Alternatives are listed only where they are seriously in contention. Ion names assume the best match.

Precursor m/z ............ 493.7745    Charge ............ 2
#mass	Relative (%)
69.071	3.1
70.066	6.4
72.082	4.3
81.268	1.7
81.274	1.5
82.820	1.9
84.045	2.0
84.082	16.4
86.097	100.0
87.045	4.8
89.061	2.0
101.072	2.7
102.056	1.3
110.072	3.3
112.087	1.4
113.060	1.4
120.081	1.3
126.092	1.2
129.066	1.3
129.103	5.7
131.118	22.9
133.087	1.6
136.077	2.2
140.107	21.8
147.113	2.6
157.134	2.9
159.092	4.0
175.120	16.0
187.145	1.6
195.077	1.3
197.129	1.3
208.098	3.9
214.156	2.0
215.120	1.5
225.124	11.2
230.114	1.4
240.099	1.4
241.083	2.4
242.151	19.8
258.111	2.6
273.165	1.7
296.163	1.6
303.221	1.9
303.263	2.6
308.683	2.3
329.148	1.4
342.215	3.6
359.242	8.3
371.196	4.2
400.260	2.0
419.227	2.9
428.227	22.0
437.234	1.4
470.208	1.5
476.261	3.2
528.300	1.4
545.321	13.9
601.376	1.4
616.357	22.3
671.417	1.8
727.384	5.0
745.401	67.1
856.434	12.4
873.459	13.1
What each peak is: 175.12 [y1+]; 359.24 [y2+]; 545.32 [y3+]; 616.36 [y4+]; 308.68 [y4++]; 745.40 [y5+]; 873.46 [y6+]; 437.23 [y6++]; 242.15 [b2+]; 371.20 [b3+]; 342.22 [y2-NH3+]; 528.30 [y3-NH3+]; 727.38 [y5-H2O+]; 856.43 [y6-NH3+]; 428.23 [y6-H2O++]; 225.12 [b2-NH3+]; 214.16 [a2+]; 230.11 [internal QE-CO]; 240.10 [internal QE-H2O]; 258.11 [internal QE]; 329.15 [internal QEA]; 84.05 [imm. E-H2O]; 86.10 [imm. L/I]; 101.07 [imm. Q]; 102.06 [imm. E]; 112.09 [imm. R-NH3]; 159.09 [imm. W]
Interpretation: IQEAWK[Propionyl]R
How sure: probable, 90%
Other candidates: nothing close
PTMs: propionylation on K6; Monoisotopic mass: 985.5345 Da; Error: -0.1 ppm; Intensity explained: 71%; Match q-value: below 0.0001; Species: Homo sapiens; Residues the ladder does not order: none

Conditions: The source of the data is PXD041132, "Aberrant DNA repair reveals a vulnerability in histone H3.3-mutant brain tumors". The sample was obtained from Homo sapiens. The sample: strain: U2OS; material: cells (histone gel bands from total extract). The proteins underwent trypsin digestion. The spectra come from Q Exactive HF, and fragmentation was by HCD.